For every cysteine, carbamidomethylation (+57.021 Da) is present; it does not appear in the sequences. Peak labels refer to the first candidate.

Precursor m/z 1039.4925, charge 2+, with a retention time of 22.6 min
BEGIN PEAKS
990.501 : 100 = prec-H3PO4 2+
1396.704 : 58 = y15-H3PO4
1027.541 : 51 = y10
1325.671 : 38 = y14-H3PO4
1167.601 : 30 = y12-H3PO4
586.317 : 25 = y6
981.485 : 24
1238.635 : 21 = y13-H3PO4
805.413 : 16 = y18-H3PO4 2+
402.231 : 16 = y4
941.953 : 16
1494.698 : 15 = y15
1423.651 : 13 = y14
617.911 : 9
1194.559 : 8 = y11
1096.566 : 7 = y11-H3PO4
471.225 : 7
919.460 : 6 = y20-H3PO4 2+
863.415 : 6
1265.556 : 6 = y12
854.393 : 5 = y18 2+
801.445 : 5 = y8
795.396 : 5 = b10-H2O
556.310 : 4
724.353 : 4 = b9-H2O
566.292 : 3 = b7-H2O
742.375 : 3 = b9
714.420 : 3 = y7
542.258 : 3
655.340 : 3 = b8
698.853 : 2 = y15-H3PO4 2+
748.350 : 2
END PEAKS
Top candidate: AALDGGVASAAS[Phospho]PESKPSPGTK (prob. 0.99)
Chemical formula: C84H141N24O35P
Monoisotopic mass: 2076.9729 Da
Precursor mass error: -1.2 ppm
Matched intensity: 86%
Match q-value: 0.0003
Neutral mass: 2076.970 Da
Order not fixed by the main ion series: A1-D4, G5-V7, P13-E14, P17-S18, P19-K22

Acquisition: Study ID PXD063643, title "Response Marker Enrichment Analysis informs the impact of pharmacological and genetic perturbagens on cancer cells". The sample is from Homo sapiens. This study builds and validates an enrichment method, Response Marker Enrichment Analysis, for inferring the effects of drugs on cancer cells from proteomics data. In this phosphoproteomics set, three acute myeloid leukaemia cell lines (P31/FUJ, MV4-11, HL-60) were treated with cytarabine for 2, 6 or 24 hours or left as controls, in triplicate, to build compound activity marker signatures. The enzyme used for digestion was trypsin. The experiment used Q Exactive as its mass spectrometer.